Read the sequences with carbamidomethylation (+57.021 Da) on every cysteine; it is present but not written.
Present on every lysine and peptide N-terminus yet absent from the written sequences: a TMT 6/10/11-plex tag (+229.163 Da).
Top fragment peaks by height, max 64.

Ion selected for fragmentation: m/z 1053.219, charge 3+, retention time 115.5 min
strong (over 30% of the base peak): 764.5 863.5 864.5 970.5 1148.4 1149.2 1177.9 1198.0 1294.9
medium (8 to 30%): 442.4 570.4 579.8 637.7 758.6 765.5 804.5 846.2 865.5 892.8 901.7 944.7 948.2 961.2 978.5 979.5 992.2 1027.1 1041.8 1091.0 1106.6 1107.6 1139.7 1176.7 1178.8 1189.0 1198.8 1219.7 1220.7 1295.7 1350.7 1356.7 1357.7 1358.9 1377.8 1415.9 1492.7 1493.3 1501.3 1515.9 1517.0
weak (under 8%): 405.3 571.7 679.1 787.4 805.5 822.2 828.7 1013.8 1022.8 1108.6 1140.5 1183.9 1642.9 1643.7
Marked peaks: 405.3 y3 | 442.4 b2 | 570.4 b3 | 637.7 b11++ | 758.6 b13++ | 764.5 y6 | 765.5 y6 13C | 804.5 b5 | 805.5 b5 13C | 822.2 y14++ | 828.7 b15-H2O++ | 863.5 y7 | 864.5 y7 13C | 901.7 b16++ | 961.2 b17-H2O++ | 978.5 y8 | 979.5 y8 13C | 1091.0 b19++ | 1106.6 y9 | 1148.4 b20++ | 1176.7 b10 | 1177.9 y22++ | 1198.0 b21++ | 1219.7 y10 | 1220.7 y10 13C | 1294.9 y24++ | 1356.7 y11 | 1492.7 b26++ | 1515.9 b13 | 1517.0 b13 13C | 1642.9 y14
Likeliest peptide: VIQPHGGGSNPLEGTQHLQDVPYVMVR (prob. 0.99)
PTMs: only the fixed ones | Elemental formula: C136[13C]4H222N39[15N]O41S | Matched intensity: 60% | Bonds covered: 14 of 26 | Residues whose order the peaks leave open: V1-I2, P4-H5, G6-N10, L12-E13, G14-Q16, P22-V24, M25-V26

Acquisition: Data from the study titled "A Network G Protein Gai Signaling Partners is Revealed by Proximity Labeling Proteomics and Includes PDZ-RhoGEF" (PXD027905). Species sampled: Homo sapiens. Enzyme used for proteolysis: trypsin. The measurements used Orbitrap Fusion as the mass spectrometer and CID for fragmentation. Fragment masses are of low resolution, good to about 0.5 m/z.